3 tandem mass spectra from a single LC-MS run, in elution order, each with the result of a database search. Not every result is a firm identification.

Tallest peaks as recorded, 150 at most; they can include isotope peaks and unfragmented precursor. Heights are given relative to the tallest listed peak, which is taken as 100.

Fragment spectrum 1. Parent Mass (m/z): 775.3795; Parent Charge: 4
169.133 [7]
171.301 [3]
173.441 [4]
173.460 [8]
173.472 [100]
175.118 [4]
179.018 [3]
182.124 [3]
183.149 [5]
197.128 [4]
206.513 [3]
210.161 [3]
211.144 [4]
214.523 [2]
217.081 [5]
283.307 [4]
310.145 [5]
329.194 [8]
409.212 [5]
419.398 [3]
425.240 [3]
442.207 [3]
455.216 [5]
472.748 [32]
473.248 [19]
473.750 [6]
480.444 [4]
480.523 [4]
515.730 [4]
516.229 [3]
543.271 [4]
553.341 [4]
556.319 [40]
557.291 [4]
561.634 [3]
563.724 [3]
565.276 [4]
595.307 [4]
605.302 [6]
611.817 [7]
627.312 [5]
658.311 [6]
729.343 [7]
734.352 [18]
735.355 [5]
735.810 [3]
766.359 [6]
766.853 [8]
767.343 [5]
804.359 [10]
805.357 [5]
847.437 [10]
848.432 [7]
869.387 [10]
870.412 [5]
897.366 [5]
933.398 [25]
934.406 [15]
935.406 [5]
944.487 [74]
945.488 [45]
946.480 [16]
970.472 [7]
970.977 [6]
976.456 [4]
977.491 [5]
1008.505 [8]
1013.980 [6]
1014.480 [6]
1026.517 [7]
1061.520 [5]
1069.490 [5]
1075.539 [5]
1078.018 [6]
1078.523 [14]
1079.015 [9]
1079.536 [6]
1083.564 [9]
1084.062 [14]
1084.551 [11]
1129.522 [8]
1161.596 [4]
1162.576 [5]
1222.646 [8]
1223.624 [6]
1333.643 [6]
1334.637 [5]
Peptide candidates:
#1 GM(+15.99)ADKDGLEPVIDKPLEDSQPLEM(+31.99)LGPR [tentative, 40%]
#2 something unlisted [tentative, 60%]
Precursor neutral mass: 3097.489 Da
Annotation: 944.49 (y8), 945.49 (y8 iso1), 472.75 (y8++), 933.40 (b9), 473.25 (y8++ iso1), 734.35 (y6), 934.41 (b9 iso1), 1084.06 (y19++ iso1), 1078.52 (b20++ iso1), 804.36 (b8), 847.44 (y7), 1079.02 (b20++ iso2), 1083.56 (y19++), 329.19 (y3), 1129.52 (b11), 970.47 (b18++), 1026.52 (y18-NH3++), 1013.98 (b19++), 1078.02 (b20++), 605.30 (y5), 473.75 (y8++ iso2), 1014.48 (b19++ iso1), 970.98 (b18++ iso1), 735.36 (y6 iso1), 805.36 (b8 iso1), 935.41 (b9 iso2), 455.22 (internal-PLED), 515.73 (b10++), 175.12 (y1), 516.23 (b10++ iso1), 425.24 (internal-PVID)

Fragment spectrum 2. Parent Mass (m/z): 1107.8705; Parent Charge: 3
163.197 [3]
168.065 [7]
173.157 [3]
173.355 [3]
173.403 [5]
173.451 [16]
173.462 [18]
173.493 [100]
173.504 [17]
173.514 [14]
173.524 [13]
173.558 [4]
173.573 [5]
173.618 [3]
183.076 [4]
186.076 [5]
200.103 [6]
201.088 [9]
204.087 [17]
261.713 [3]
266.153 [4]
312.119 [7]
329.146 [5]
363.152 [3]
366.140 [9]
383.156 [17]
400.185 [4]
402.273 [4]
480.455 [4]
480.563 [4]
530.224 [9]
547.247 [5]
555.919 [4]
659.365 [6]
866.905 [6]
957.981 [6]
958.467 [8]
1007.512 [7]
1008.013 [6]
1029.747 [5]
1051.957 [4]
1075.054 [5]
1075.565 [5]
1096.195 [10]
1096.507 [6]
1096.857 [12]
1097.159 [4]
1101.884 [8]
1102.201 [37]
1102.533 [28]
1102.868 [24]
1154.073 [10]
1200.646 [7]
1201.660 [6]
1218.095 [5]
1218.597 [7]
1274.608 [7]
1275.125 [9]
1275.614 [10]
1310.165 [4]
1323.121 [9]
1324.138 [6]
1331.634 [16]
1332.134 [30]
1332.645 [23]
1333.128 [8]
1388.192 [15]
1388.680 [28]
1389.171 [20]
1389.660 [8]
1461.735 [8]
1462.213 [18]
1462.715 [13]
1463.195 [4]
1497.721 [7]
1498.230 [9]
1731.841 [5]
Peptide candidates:
#1 QAEAFLNNQEYVLAH(+15.99)TEM(+15.99)PTTLEGAEAAIK [doubtful, 35%]
#2 something unlisted [leaning, 65%]
Precursor neutral mass: 3320.590 Da
Annotation: 1102.20 (precursor-NH3+++), 1332.13 (b23++), 1102.53 (precursor-NH3+++ iso1), 1102.87 (precursor-NH3+++ iso2), 1332.65 (b23++ iso1), 383.16 (b4-NH3), 1331.63 (y24++), 1388.19 (y25++), 530.22 (b5-NH3), 1323.12 (b23-H2O++), 1461.74 (y26++), 1101.88 (precursor-H2O+++), 1274.61 (y23++), 1200.65 (y12), 312.12 (b3-NH3), 1007.51 (y19++), 659.37 (y7), 200.10 (b2), 957.98 (y18++), 1008.01 (y19++ iso1), 329.15 (b3), 547.25 (b5), 402.27 (y4), 400.19 (b4), 183.08 (b2-NH3)

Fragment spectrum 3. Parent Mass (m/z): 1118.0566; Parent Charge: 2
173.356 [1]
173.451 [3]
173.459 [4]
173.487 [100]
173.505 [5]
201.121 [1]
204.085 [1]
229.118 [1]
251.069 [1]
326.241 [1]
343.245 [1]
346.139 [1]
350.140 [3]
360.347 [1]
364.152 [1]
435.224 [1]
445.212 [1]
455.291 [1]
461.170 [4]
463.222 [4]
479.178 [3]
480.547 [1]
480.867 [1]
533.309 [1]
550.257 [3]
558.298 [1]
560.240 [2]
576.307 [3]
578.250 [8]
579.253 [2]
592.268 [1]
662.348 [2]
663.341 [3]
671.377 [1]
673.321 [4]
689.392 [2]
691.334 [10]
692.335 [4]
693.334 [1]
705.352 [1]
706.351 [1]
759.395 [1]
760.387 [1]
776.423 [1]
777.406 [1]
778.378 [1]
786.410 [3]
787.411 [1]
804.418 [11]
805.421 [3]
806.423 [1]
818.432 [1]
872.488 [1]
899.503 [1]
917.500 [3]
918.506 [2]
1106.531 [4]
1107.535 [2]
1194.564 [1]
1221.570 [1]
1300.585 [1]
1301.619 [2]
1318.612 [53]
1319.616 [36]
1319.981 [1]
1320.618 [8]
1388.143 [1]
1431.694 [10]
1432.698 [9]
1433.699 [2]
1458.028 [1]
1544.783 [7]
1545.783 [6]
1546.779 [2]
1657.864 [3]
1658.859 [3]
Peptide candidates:
#1 DLSM(+31.99)VILLPDSIEDESTGLR [tentative, 40%]
#2 something unlisted [tentative, 60%]
Precursor neutral mass: 2234.099 Da
Annotation: 1318.61 (y12), 1319.62 (y12 iso1), 804.42 (b7), 1431.69 (y13), 691.33 (b6), 1432.70 (y13 iso1), 578.25 (b5), 1320.62 (y12 iso2), 1544.78 (y14), 1545.78 (y14 iso1), 692.34 (b6 iso1), 461.17 (b4-H2O), 673.32 (b6-H2O), 1106.53 (y10), 463.22 (internal-LSM(+31.99)V), 1658.86 (y15 iso1), 663.34 (a6), 786.41 (b7-H2O), 350.14 (internal-SM(+31.99)V), 550.26 (a5), 805.42 (b7 iso1), 917.50 (b8), 479.18 (b4), 1657.86 (y15), 1433.70 (y13 iso2), 662.35 (y6), 560.24 (b5-H2O), 579.25 (b5 iso1), 1546.78 (y14 iso2), 1107.54 (y10 iso1), 918.51 (b8 iso1), 787.41 (b7-H2O iso1), 806.42 (b7 iso2), 251.07 (internal-SM(+31.99)), 201.12 (a2), 229.12 (b2), 693.33 (b6 iso2), 533.31 (y5), 1221.57 (y11), 364.15 (internal-LSM(+31.99)), 776.42 (a7), 326.24 (internal-VIL)

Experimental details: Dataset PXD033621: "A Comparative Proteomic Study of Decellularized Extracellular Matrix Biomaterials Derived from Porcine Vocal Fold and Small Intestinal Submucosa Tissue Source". Origin (species): Sus scrofa. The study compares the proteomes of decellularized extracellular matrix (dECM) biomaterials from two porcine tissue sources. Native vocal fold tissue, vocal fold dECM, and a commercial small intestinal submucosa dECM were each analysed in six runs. Conditions of this sample: material: small intestinal submucosa; treatment: decellularized (commercial). The peptides result from digestion with trypsin. The data come from Orbitrap Fusion.